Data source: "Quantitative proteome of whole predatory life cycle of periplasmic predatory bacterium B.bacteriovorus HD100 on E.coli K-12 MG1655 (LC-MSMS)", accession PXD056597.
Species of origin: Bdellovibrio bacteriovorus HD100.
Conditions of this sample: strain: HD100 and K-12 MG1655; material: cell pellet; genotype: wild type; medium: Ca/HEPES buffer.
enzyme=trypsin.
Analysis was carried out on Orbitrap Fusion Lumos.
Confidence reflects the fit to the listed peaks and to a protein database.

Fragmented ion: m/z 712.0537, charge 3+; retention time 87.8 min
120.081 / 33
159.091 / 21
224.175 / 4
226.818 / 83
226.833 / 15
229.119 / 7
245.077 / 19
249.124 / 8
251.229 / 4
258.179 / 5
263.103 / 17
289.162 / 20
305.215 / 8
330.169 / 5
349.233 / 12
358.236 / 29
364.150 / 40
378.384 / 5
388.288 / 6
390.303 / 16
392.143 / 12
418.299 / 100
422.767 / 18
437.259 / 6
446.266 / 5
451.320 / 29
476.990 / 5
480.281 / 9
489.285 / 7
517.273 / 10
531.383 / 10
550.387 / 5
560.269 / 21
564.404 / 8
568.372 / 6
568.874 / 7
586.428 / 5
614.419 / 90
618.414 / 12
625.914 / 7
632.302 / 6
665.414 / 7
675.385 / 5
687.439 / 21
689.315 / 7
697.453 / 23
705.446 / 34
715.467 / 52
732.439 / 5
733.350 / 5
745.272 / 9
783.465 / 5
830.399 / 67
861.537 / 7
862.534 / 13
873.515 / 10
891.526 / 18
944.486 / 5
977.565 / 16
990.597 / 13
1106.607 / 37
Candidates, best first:
#1 (+304.21)-IISSWVNSLPTDIDNR	near certain
Calculated monoisotopic mass: 2133.1391 Da
Mass error: +0.1 ppm
Backbone bonds with an ion: 11 of 15
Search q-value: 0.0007
Source protein: L-sorbosone dehydrogenase (Bd0814, Q6MPN4)
Measured neutral mass: 2133.139 Da
Order not fixed by the main ion series: N7-L9, I13-D14, N15-R16
Fragment annotation: imm(W) (159.091) | y2 (289.162) | cleaved tag (305.215) | internal TDI (330.169) | a1 (390.303) | b1 (418.299) | y4 (517.273) | b2 (531.383) | b3 (618.414) | y5 (632.302) | b4-H2O (687.439) | b4 (705.446) | y6 (733.350) | y7 (830.399) | b5-H2O (873.515) | b5 (891.526) | b6 (990.597)